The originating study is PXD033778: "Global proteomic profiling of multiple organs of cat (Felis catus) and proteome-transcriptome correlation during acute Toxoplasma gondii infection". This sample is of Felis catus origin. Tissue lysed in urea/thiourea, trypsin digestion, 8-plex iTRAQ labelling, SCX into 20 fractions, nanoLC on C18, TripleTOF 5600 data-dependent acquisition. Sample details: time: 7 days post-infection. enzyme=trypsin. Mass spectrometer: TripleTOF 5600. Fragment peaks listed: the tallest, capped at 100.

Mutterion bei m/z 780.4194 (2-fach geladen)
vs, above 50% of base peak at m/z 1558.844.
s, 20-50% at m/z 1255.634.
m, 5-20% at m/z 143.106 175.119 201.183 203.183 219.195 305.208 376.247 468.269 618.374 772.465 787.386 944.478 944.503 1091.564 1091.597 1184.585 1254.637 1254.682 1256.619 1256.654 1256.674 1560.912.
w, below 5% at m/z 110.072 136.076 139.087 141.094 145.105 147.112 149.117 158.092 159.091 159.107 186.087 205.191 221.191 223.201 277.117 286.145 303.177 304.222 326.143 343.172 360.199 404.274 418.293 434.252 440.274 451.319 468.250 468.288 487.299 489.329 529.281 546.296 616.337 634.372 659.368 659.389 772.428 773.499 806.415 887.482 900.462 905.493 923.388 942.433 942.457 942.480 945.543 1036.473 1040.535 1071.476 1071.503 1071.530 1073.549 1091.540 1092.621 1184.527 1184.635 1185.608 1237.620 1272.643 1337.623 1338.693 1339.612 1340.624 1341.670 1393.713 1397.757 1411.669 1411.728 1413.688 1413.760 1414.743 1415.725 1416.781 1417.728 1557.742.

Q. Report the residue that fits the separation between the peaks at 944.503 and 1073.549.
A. A gap of 129.046 fits glutamate (E), residue mass 129.043.

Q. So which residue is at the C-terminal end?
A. Arginine (R)

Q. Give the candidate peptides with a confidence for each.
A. [iTRAQ8plex]-ALEYYEQALR
Match confidence: 99%

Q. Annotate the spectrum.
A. y1 175.119, y4 487.299, y5 616.337, y7 942.457, y8 1071.503, y9 1184.585, b1 376.247, b2 489.329, b3 618.374, b5 944.503, b6 1073.549, b8 1272.643, y1-NH3 158.092, b8-H2O 1254.637, b8-NH3 1255.634, Y immonium 136.076, whole tag 305.208
Looks chimeric with: [iTRAQ8plex]-YFGDIISVGQR, charge 2, m/z 779.92; its peaks: y2 303.177, y3 360.199, y5 546.296, y7 772.465, b4 787.386, b9 1256.674